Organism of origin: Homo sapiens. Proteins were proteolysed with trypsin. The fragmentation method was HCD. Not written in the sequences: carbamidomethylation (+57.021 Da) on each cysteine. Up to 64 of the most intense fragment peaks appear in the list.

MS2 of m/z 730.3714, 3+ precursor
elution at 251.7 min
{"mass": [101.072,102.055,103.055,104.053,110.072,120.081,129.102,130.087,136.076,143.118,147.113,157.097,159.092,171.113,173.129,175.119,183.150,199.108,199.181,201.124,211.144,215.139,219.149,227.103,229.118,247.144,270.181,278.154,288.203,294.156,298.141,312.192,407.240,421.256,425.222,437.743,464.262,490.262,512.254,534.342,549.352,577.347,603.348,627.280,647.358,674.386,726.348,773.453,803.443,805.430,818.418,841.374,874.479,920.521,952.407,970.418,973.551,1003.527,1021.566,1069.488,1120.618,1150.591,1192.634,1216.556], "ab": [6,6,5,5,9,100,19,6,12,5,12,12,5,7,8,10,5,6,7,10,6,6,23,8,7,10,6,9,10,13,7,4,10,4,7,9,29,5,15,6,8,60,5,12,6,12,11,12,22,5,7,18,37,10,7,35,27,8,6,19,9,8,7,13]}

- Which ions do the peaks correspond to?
  y1 (147.113) | y2 (278.154) | y3 (425.222) | y4 (512.254) | y5 (627.280) | y6 (726.348) | y7 (841.374) | y8 (970.418) | y9 (1069.488) | y10 (1216.556) | b1 (157.097) | b2 (294.156) | b3 (407.240) | b4 (464.262) | b5 (577.347) | b7 (803.443) | b8 (874.479) | b8^2+ (437.743) | b9 (973.551) | b10 (1120.618) | y1-NH3 (130.087) | y8-H2O (952.407) | a1 (129.102) | a5 (549.352) | int(LG-CO) (143.118) | int(LG) (171.113) | int(IP-CO) (183.150) | int(PE-CO) (199.108) | int(VE-CO) (201.124) | int(IP) (211.144) | int(VF-CO) (219.149) | int(PE) (227.103) | int(VE) (229.118) | int(VF) (247.144) | int(PEA) (298.141) | int(HLGI) (421.256) | immonium E (102.055) | immonium M (104.053) | immonium H (110.072) | immonium F (120.081)

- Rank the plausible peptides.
  #1 [Carbamyl]-LHLGIPEAVFVEDVDSFMK 0.99

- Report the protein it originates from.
  Prefoldin subunit 3 (VBP1, P61758), residues 21 to 39.

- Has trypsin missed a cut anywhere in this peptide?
  The peptide contains none.

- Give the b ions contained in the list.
  b1, b2, b3, b4, b5, b7, b8, b9 and b10.

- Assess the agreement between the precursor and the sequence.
  We calculate m/z 730.3698, so the error is +2.2 ppm.